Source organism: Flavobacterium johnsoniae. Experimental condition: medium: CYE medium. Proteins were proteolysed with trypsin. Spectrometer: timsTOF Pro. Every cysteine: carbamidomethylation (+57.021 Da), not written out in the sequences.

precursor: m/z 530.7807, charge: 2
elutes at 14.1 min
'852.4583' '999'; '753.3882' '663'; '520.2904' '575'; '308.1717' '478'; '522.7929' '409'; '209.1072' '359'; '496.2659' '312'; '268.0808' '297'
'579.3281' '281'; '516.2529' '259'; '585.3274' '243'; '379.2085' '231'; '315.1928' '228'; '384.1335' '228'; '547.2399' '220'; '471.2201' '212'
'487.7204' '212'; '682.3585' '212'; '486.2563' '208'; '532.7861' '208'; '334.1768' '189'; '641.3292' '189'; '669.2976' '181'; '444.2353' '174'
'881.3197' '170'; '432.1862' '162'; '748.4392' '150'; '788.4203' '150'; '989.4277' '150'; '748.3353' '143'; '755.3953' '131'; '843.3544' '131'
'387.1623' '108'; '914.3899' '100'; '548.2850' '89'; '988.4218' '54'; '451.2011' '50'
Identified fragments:
682.3585	y6
753.3882	y7 +A
852.4583	y8 +V
308.1717	b3 +AHV
379.2085	b4 +A
486.2563	y9-H2O++
334.1768	internal VAY
Putative peptide: AHVAYISSGR
ID confidence: highly likely, 90%
Modifications: none
Explained intensity: 33%
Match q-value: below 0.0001
Source protein: GTP cyclohydrolase 1 (folE, A5FHM7)
Protein's organism: Flavobacterium johnsoniae
Order taken from the database: A1-H2, Y5-R10